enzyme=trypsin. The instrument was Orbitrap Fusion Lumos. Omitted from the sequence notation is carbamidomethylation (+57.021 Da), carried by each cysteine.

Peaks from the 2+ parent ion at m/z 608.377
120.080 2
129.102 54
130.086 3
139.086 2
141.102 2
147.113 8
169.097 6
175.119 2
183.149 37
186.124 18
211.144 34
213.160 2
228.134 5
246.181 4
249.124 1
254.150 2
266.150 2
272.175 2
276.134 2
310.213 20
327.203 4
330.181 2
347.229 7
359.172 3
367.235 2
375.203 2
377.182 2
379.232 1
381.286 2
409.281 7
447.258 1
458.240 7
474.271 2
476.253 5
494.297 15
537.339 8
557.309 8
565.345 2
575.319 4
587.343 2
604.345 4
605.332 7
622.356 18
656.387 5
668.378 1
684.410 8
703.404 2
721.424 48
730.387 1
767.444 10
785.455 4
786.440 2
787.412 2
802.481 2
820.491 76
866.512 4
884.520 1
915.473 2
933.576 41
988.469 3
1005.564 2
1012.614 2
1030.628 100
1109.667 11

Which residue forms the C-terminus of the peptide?
Lysine, symbol K.

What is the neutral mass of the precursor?
Neutral mass = 2 × (m/z − 1.00728) = 1214.739 Da.

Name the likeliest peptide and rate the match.
GKPLVVQFTVK
Probability: 0.99
Not ruled out: none in contention

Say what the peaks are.
| m/z | ion |
|---|---|
| 147.113 | y1 |
| 246.181 | y2 |
| 347.229 | y3 |
| 494.297 | y4 |
| 622.356 | y5 |
| 721.424 | y6 |
| 820.491 | y7 |
| 933.576 | y8 |
| 1030.628 | y9 |
| 186.124 | b2 |
| 129.102 | y1-H2O |
| 130.086 | y1-NH3 |
| 604.345 | y5-H2O |
| 605.332 | y5-NH3 |
| 802.481 | y7-H2O |
| 1012.614 | y9-H2O |
| 169.097 | b2-NH3 |
| 266.150 | b3-NH3 |
| 379.232 | b4-NH3 |
| 183.149 | int. PL-CO |
| 211.144 | int. PL |
| 213.160 | int. LV |
| 228.134 | int. VQ |
| 249.124 | int. FT |
| 276.134 | int. QF |
| 310.213 | int. PLV |
| 327.203 | int. VVQ |
| 359.172 | int. QFT-H2O |
| 375.203 | int. VQF |
| 377.182 | int. QFT |
| 409.281 | int. PLVV |
| 474.271 | int. VVQF |
| 476.253 | int. VQFT |
| 537.339 | int. PLVVQ |
| 684.410 | int. PLVVQF |
| 120.080 | Imm-F |